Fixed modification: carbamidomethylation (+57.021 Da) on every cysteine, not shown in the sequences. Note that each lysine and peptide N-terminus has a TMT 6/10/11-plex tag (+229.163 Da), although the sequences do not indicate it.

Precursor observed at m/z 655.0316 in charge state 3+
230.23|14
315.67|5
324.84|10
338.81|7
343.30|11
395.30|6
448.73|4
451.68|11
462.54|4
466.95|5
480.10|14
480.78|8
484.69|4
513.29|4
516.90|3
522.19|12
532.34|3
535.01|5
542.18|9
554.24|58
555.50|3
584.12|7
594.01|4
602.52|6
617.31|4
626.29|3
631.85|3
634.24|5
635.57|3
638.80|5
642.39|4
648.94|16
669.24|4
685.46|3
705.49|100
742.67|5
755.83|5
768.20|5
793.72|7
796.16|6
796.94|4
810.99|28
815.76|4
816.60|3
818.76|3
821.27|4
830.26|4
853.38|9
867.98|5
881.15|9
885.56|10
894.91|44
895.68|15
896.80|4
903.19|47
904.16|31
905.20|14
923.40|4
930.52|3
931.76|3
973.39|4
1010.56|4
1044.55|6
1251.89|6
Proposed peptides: no confident match
Observed mass: 1962.073 Da

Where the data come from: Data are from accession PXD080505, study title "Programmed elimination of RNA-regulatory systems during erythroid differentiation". The study's record names Homo sapiens and Mus musculus. Protein cleavage by trypsin. Peptide fragmentation: CID. MS2 resolution: low (0.5 m/z tolerance).